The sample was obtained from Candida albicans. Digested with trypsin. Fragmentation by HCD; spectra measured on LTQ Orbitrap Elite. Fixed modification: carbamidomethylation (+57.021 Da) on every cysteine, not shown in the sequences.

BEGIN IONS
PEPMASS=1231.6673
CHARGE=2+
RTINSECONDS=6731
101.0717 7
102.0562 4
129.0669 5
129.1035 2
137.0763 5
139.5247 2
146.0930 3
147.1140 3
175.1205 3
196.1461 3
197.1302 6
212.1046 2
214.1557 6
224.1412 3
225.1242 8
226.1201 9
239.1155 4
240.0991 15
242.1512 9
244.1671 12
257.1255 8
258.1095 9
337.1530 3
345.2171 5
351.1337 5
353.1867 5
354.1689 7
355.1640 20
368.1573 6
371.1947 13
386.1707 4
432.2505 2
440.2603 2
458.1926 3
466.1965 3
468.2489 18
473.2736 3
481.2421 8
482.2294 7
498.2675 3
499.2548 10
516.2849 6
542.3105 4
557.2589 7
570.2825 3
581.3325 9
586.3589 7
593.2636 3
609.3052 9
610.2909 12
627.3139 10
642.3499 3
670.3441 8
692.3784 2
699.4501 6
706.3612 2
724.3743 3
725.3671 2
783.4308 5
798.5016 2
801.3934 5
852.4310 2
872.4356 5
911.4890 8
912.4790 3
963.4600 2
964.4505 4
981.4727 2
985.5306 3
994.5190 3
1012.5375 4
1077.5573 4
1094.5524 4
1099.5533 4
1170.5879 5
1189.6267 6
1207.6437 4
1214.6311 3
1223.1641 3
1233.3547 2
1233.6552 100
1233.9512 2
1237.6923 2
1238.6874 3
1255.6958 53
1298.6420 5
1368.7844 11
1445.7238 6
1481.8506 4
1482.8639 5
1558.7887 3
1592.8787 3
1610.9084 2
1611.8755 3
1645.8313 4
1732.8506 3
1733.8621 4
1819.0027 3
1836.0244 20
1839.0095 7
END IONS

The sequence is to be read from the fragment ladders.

A precursor at m/z 1231.6673 with charge 2+ means a neutral mass of 2461.320 Da.

The y series is read from the C-terminus and starts from water plus a proton (19.018):
y1 147.1140: +128.0962 = K
y2 244.1671: +97.0531 = P
y3 345.2171: +101.0500 = T
y4 473.2736: +128.0565 = Q
y5 586.3589: +113.0853 = L/I
y6 699.4501: +113.0912 = L/I
y? 1255.6958: +556.2457 = a gap, not read here
y? 1368.7844: +113.0886 = L/I
y? 1610.9084: +242.1240 = a gap (could be E + L/I, or K + N, in either order)
y? 1836.0244: +225.1160 = a gap (could be P + Q, in either order)
Final y -> MH+: 626.30 = a gap, not read here

The b series is read from the N-terminus and starts from a proton (1.007):
b2 242.1512: +241.1439 = a gap (could be L/I + Q, in either order)
b3 371.1947: +129.0435 = E
b4 499.2548: +128.0601 = Q
b5 627.3139: +128.0591 = Q
b6 724.3743: +97.0604 = P
b7 852.4310: +128.0567 = Q
b8 981.4727: +129.0417 = E
b9 1094.5524: +113.0797 = L/I
b10 1207.6437: +113.0913 = L/I

What the steps support is <241.1439>EQQPQELL<556.2457>LLQTPK; they leave the rest open. Read L as L or I.

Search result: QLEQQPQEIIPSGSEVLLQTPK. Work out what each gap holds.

QL accounts for the 241.1439 gap (calc. 241.143).
PSGSEV accounts for the 556.2457 gap (calc. 556.249).
The whole peptide comes to 2461.306 Da, against 2461.320 measured.

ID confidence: high
Peak assignments: a(1) = 101.07 | imm(E) = 102.06 | y(1)-H2O = 129.10 | y(1) = 147.11 | a(2) = 214.16 | b(2)-H2O = 224.14 | b(2)-NH3 = 225.12 | int. QP = 226.12 | int. EQ-H2O = 240.10 | b(2) = 242.15 | y(2) = 244.17 | int. QQ = 257.13 | int. EQ = 258.11 | int. PQE-H2O = 337.15 | y(3) = 345.22 | b(3)-H2O = 353.19 | b(3)-NH3 = 354.17 | int. PQE = 355.16 | int. EQQ-H2O = 368.16 | b(3) = 371.19 | int. EQQ = 386.17 | int. PSGSE = 458.19 | int. PQEI = 468.25 | y(4) = 473.27 | b(4)-H2O = 481.24 | b(4)-NH3 = 482.23 | b(4) = 499.25 | int. PSGSEV = 557.26 | int. PQEII = 581.33 | y(5) = 586.36 | b(5)-H2O = 609.31 | b(5)-NH3 = 610.29 | b(5) = 627.31 | y(6) = 699.45 | b(6)-H2O = 706.36 | b(6) = 724.37 | b(7) = 852.43 | b(8)-H2O = 963.46 | b(8)-NH3 = 964.45 | b(8) = 981.47 | b(9) = 1094.55 | b(10)-H2O = 1189.63 | b(10) = 1207.64 | prec-NH3^2 = 1223.16 | y(12)-H2O = 1237.69 | y(12)-H2O isotope = 1238.69 | y(12) = 1255.70 | y(13) = 1368.78 | y(15) = 1610.91 | y(17)-NH3 = 1819.00 | y(17) = 1836.02